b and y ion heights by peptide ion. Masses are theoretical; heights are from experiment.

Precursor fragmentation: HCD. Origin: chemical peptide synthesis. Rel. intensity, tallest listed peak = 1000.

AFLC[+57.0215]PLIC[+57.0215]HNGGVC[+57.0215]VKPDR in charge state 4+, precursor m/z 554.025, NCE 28
175.119,60 (y1)|219.113,310 (b2)|332.197,90 (b3)|387.199,100 (y3)
387.700,30 (y6^2+)|466.884,20 (y12^3+)|492.228,20 (b4)|494.256,20 (y9^2+)
504.578,50 (y13^3+)|515.294,60 (y4)|542.273,50 (y14^3+)|551.277,50 (y10^2+)
574.624,1000 (y15^3+)|614.362,40 (y5)|619.807,90 (y11^2+)|627.968,450 (y16^3+)
665.662,80 (y17^3+)|699.822,170 (y12^2+)|756.364,130 (y13^2+)|774.393,70 (y6)
812.906,50 (y14^2+)|861.432,440 (y15^2+)|987.504,20 (y9)|1101.547,10 (y10)

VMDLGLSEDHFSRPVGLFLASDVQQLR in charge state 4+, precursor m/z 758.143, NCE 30
175.119,245 (y1)|231.116,428 (b2)|288.203,82 (y2)|346.143,490 (b3)
416.262,286 (y3)|544.320,735 (y4)|643.389,490 (y5)|801.080,163 (y21^3+)
838.775,61 (y22^3+)|845.448,979 (y7)|857.782,490 (y23^3+)|895.477,306 (y24^3+)
916.485,857 (y8)|927.464,469 (b17^2+)|933.819,1000 (y25^3+)|967.036,82 (y17^2+)
977.499,510 (y26^3+)|1000.999,633 (b18^2+)|1029.569,224 (y9)|1035.566,82 (y18^2+)
1057.541,326 (b19^2+)|1093.059,224 (b20^2+)|1194.089,265 (b22^2+)|1201.117,245 (y21^2+)

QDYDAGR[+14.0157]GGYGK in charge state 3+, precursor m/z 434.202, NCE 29
147.113,140 (y1)|204.134,160 (y2)|244.093,40 (b2)|354.693,310 (y7^2+)
367.198,10 (y3)|390.212,940 (y8^2+)|447.725,1000 (y9^2+)|481.241,60 (y5)
529.257,390 (y10^2+)|577.747,160 (b11^2+)|586.770,190 (y11^2+)|708.379,60 (y7)
779.416,70 (y8)|894.443,70 (y9)

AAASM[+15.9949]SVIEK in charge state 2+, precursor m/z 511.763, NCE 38
143.081,1000 (b2)|147.113,350 (y1)|214.119,130 (b3)|276.155,280 (y2)
301.151,20 (b4)|361.691,30 (y6^2+)|389.239,360 (y3)|405.207,70 (y7^2+)
440.726,30 (y8^2+)|488.308,90 (y4)|575.340,350 (y5)|722.375,170 (y6)
809.407,230 (y7)|880.444,180 (y8)|951.482,30 (y9)

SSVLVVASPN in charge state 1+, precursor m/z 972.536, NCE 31
230.114,400 (y2)|274.140,380 (b3)|317.146,210 (y3)|387.224,1000 (b4)
486.292,830 (b5)|487.251,70 (y5)|585.361,190 (b6)|656.398,130 (b7)

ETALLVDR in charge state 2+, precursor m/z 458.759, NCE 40
175.119,1000 (y1)|231.098,70 (b2)|290.146,270 (y2)|302.135,60 (b3)
389.214,630 (y3)|502.298,980 (y4)|615.382,330 (y5)|686.420,310 (y6)
787.467,30 (y7)

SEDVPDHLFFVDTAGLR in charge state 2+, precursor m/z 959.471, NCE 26
175.119,30 (y1)|217.082,30 (b2)|332.109,260 (b3)|345.224,10 (y3)
416.262,10 (y4)|431.177,60 (b4)|517.309,150 (y5)|632.336,70 (y6)
638.346,120 (y11^2+)|695.859,20 (y12^2+)|731.405,70 (y7)|744.386,1000 (y13^2+)
780.316,80 (b7)|793.920,430 (y14^2+)|851.433,150 (y15^2+)|878.473,150 (y8)
893.400,110 (b8)|915.955,20 (y16^2+)|1025.542,310 (y9)|1040.468,70 (b9)
1138.625,170 (y10)|1187.537,30 (b10)|1275.684,70 (y11)|1286.605,40 (b11)
1390.711,40 (y12)|1401.632,90 (b12)|1487.764,420 (y13)|1743.822,20 (b16)

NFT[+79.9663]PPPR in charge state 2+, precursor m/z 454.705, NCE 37
175.119,180 (y1)|233.642,130 (y4^2+)|262.119,50 (b2)|272.172,110 (y2)
369.224,460 (y3)|443.133,30 (b3)|466.277,1000 (y4)

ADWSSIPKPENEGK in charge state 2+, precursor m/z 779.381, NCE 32
147.113,30 (y1)|187.071,20 (b2)|204.134,120 (y2)|333.177,20 (y3)
373.151,140 (b3)|447.220,80 (y4)|449.735,40 (y8^2+)|460.183,60 (b4)
547.215,50 (b5)|549.793,20 (y10^2+)|576.262,20 (y5)|593.309,50 (y11^2+)
660.299,30 (b6)|673.315,640 (y6)|686.349,120 (y12^2+)|743.862,20 (y13^2+)
801.410,60 (y7)|898.463,1000 (y8)|1011.547,90 (y9)|1098.579,100 (y10)
1185.611,100 (y11)|1354.627,20 (b12)

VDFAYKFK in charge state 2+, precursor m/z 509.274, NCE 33
147.113,200 (y1)|215.103,910 (b2)|293.173,80 (y4^2+)|294.181,600 (y2)
328.692,30 (y5^2+)|362.171,240 (b3)|402.226,500 (y6^2+)|422.276,540 (y3)
433.208,70 (b4)|459.740,250 (y7^2+)|585.340,890 (y4)|596.271,20 (b5)
656.377,1000 (y5)|803.445,970 (y6)|871.435,20 (b7)|918.472,930 (y7)